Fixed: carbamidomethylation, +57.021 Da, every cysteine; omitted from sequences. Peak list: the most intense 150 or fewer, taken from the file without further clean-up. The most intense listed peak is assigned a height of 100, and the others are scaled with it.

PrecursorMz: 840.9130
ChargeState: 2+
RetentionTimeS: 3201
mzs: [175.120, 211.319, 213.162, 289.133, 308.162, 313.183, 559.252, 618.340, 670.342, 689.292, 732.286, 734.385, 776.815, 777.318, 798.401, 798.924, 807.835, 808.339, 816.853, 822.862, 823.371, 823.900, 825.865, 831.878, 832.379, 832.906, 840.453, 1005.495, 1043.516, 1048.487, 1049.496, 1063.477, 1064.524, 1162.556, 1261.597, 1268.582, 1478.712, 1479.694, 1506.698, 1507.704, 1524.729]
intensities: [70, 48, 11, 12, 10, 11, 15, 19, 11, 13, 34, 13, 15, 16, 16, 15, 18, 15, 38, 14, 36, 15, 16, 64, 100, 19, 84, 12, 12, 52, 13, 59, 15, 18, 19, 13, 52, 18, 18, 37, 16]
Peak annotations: nothing assigned
Top hit: not identified

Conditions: The material is from Brucella abortus. Brucella abortus was exposed for 3 h to seven single stresses (serum, nutrient starvation, acid/heat/salt/osmotic, peroxide/nitric oxide, oxygen deficiency, iron limitation, polymyxin B) and a combined multi-stress, then compared with a control grown in tryptic soy broth. Label-free proteomics quantified the proteome changes, with two biological and two technical replicates per condition. Peptides were produced with trypsin as the protease. Spectra from Q Exactive.